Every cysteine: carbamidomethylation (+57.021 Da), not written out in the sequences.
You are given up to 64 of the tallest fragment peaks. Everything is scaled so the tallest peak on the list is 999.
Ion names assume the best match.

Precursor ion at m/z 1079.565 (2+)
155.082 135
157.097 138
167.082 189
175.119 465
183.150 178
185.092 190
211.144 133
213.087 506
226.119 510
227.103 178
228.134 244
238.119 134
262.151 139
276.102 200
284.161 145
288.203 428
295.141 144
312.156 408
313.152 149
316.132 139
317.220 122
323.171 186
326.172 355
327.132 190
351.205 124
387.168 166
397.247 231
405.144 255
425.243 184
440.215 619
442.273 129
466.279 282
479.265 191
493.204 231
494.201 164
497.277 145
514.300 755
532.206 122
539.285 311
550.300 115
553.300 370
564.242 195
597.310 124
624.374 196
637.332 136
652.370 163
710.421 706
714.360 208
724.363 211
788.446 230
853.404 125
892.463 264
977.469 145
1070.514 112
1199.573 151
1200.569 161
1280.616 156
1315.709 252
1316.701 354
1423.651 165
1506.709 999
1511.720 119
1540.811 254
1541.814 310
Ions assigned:
y(3) +GFK: 351.21
y(5) +GA: 479.27
y(6) +A: 550.30
y(7) +S: 637.33
y(8) +S: 724.36
y(9) +E: 853.40
y(13): 1280.62
y(15) +PE: 1506.71
b(2) +LP: 211.14
b(3) +D: 326.17
b(4) +V: 425.24
b(5) +Q: 553.30
b(6) +V: 652.37
a(2): 183.15
a(4): 397.25
a(6): 624.37
PDV internal: 312.16
PDVQ internal: 440.22
PDVQV internal: 539.29
Candidate: LPDVQVPEGELQESSAGAGFK
Confidence in the match: fairly confident
Elemental formula: C94H148N24O34 | Theoretical neutral mass: 2157.0590 Da | Cleavages seen: 12 of 20 | Protein: PDZ domain-containing protein (ALPK3, A0ABI7XKR1) | Organism: Felis catus | Neutral mass: 2157.115 Da | Order not fixed by the main ion series: L1-P2, P7-E8, G9-Q12, G17-A18, G19-K21

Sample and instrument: The sample originates from Felis catus. Recorded for this sample: material: brain tissue; health: healthy. Protease used: trypsin. The spectra come from Q Exactive HF, and fragmentation was by HCD.